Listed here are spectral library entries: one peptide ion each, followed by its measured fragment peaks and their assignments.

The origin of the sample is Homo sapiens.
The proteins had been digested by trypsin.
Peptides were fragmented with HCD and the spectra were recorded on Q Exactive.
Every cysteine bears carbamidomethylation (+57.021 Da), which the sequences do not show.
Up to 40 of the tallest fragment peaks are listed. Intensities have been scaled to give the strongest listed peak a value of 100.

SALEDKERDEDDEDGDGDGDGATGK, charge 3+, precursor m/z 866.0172
204.1339:56[y2] 215.1393:12[internal LE-CO]
243.1334:25[internal LE] 272.1599:45[b3]
305.1814:67[y3] 433.2391:68[y5]
479.7874:26 506.7447:39
515.2590:64 522.7490:27[b9++]
587.2803:24 605.2880:67[y7]
626.3070:25[b6-H2O] 641.3389:58
644.7838:20[b11++] 679.3877:60
702.2984:32[b12++] 723.2445:20
727.4048:23 727.9087:24
744.8244:25 773.4396:29
777.3356:63[y9] 791.4006:17
802.4730:21 812.9210:24
824.3397:21[b14++] 860.3305:14
892.3694:19[y10] 894.4900:25
899.4902:30 910.3560:21[b16++]
949.3813:51[y11] 956.4661:19
958.5679:100 1060.5562:18
1064.4143:28[y12] 1098.9216:27
1132.4402:27 1354.6263:49
Probability correct: 0.99

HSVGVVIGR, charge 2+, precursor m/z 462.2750
69.4901:5 70.0659:17
72.0815:13[imm V] 74.0607:7
84.0450:3 84.0814:15
86.0970:33[imm L/I] 110.0715:100[imm H]
112.0872:4[imm R-NH3] 120.0810:16
129.1023:10 130.0863:3
136.0756:7 143.1177:3
147.1131:3 158.0925:5[y1-NH3]
171.0759:4 175.1190:20[y1]
177.1025:5 189.0867:4
197.1033:6[a2] 199.1805:4
201.1233:7 207.0873:3[b2-H2O]
215.1151:3[y2-NH3] 217.0816:4
225.0983:20[b2] 256.1652:4[internal VGV]
276.1446:4 291.1434:3
329.1931:11 418.2412:4
444.2921:4[y4] 453.2702:6[prec-H2O++]
579.3232:5[b6] 600.3831:12[y6]
699.4507:14[y7] 708.3656:3
786.4822:21[y8] 796.4669:6
Probability correct: 0.99

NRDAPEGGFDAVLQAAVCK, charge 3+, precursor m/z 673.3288
143.0810:32 143.1176:21
147.1126:43[y1] 157.1335:27
159.0913:37 171.1128:21
173.1283:48 175.1192:33
197.1280:20 201.1230:100
204.1340:21 215.1388:28
216.1338:60 228.1342:18
229.1180:20 242.1501:23[internal AAV]
242.1867:25 244.1301:30
258.1080:85 263.1021:17
307.1433:58[y2] 315.1662:20
333.1786:18 341.2186:24[internal VLQ]
343.1970:20 406.2101:19[y3]
457.2128:28[b4] 477.2477:21[y4]
548.2874:39[y5] 676.3458:18[y6]
683.3112:25[b6] 774.4015:20
789.4294:43[y7] 797.3522:35[b8]
798.3680:17[b16-NH3++] 887.4796:21
974.5144:68 1059.4496:32[b10]
1101.6024:18 1130.4822:31[b11]
Probability correct: 0.99